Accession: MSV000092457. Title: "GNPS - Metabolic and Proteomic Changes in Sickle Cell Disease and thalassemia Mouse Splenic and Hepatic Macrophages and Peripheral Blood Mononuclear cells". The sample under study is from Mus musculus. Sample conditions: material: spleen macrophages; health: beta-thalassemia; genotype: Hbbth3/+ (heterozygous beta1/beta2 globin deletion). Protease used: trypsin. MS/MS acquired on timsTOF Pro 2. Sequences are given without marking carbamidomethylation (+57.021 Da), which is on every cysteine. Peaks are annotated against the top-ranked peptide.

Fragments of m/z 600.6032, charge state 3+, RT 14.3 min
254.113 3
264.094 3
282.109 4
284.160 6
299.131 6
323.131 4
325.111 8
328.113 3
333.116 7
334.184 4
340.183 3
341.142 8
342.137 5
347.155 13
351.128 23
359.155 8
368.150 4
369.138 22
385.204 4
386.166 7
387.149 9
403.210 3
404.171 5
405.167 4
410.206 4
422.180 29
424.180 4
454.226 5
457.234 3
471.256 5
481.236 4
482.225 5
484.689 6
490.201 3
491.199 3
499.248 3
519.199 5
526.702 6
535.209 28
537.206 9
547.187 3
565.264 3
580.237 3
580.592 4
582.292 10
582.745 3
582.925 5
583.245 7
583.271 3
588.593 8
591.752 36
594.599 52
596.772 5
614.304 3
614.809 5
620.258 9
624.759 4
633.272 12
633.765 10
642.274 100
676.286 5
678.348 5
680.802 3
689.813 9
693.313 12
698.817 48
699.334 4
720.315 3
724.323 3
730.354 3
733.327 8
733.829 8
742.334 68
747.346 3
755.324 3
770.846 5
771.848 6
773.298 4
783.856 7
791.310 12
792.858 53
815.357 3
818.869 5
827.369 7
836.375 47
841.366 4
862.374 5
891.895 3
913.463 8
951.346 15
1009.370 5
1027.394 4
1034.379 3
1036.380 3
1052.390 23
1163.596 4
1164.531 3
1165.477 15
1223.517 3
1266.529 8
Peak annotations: 299.131: b3-H2O; 347.155: y5++; 386.166: b4-H2O; 387.149: b4-NH3; 404.171: b4; 422.180: y3; 484.689: y7++; 499.248: b5-H2O; 519.199: y4-H2O; 526.702: y8-NH3++; 535.209: y8++; 537.206: y4; 547.187: internal CDRD; 582.745: y9-H2O++; 583.245: y9-NH3++; 591.752: y9++; 594.599: prec-H2O+++; 633.272: y10-H2O++; 633.765: y10-NH3++; 642.274: y10++; 676.286: y5-NH3; 680.802: b12-H2O++; 689.813: b12++; 693.313: y5; 698.817: y11++; 733.327: y12-H2O++; 733.829: y12-NH3++; 742.334: y12++; 783.856: y13-H2O++; 791.310: y6-NH3; 792.858: y13++; 827.369: y14-H2O++; 836.375: y14++; 951.346: y7-NH3; 1052.390: y8-NH3; 1165.477: y9-NH3; 1266.529: y10-NH3
What it could be: {"QSTSLTLTCDRDCSR": "confident, 99%"}
Molecular formula: C68H118N24O29S2; Theoretical neutral mass: 1798.7938 Da; Mass error: -3.3 ppm; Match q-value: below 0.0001; Source protein: Neutrophilic granule protein (Ngp, O08692); Residues: 107-121; Observed mass: 1798.788 Da; Order not fixed by the main ion series: C9-D10, C13-R15